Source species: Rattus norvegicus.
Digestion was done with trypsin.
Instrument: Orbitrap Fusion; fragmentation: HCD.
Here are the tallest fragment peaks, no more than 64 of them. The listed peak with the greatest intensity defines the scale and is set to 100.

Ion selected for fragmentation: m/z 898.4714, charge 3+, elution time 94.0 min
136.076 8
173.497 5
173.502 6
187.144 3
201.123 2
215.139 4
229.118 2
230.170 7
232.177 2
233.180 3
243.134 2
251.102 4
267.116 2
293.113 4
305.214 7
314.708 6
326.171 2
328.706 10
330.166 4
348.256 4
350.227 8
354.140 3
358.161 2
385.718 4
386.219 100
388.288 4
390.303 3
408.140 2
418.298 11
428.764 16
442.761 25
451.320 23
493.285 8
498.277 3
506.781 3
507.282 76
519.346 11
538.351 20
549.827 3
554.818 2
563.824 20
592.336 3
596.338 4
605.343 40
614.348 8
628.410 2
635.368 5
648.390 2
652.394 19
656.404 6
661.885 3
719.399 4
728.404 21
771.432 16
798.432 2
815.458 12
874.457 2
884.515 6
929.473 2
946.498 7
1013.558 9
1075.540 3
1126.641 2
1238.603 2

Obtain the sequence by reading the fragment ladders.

With a charge of 3+, the precursor at m/z 898.4714 amounts to 2692.392 Da as a neutral molecule.

The y series goes from the C-terminus, and its starting value is water plus a proton (19.018):
y1 451.320: +432.302 = K(+304.21)
y2 538.351: +87.031 = S
y3 652.394: +114.043 = N
y4 815.458: +163.064 = Y
y5 946.498: +131.040 = M
y6 1075.540: +129.042 = E
y7 1238.603: +163.063 = Y
From the final y ion to the full peptide (MH+): 1454.80 = residues left unassigned

b series | from N-terminus | start H+ (1.007):
b1 418.298: +417.291 = L/I with the terminal +304.21
b2 519.346: +101.048 = T
b3 656.404: +137.058 = H
b4 771.432: +115.028 = D
b5 884.515: +113.083 = L/I
b6 1013.558: +129.043 = E
b7 1126.641: +113.083 = L/I

Given the precursor mass, the b ion at 1126.641 and the y ion at 1238.603 break bonds that are 329.16 apart: residues left unassigned

That gives [TMTpro]-LTHDLEL[329.16]YEMYNSK[TMTpro]; these steps do not settle the rest. Mass does not tell L from I, so L stands for either.

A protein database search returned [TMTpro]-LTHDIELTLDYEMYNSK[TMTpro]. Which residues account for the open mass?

TLD accounts for the 329.16 gap (calc. 329.159).
Calculated mass 2692.392 Da; observed 2692.392 Da.

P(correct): 0.99
Ion assignments: 136.08 = imm(Y) | 187.14 = LT-CO internal | 201.12 = DI-CO internal | 215.14 = LT internal | 229.12 = DI internal | 243.13 = IE internal | 293.11 = YE internal | 305.21 = tag ion | 328.71 = b3²⁺ | 330.17 = TLD internal | 354.14 = THD internal | 358.16 = DIE internal | 386.22 = b4²⁺ | 390.30 = a1 | 408.14 = DYE internal | 418.30 = b1 | 442.76 = b5²⁺ | 451.32 = y1 | 498.28 = b6-H2O²⁺ | 507.28 = b6²⁺ | 519.35 = b2 | 538.35 = y2 | 554.82 = b7-H2O²⁺ | 563.82 = b7²⁺ | 605.34 = b8-H2O²⁺ | 614.35 = b8²⁺ | 628.41 = a3 | 635.37 = y3-NH3 | 652.39 = y3 | 656.40 = b3 | 661.89 = b9-H2O²⁺ | 719.40 = b10-H2O²⁺ | 728.40 = b10²⁺ | 771.43 = b4 | 798.43 = y4-NH3 | 815.46 = y4 | 874.46 = b12²⁺ | 884.52 = b5 | 929.47 = y5-NH3 | 946.50 = y5 | 1013.56 = b6 | 1075.54 = y6 | 1126.64 = b7 | 1238.60 = y7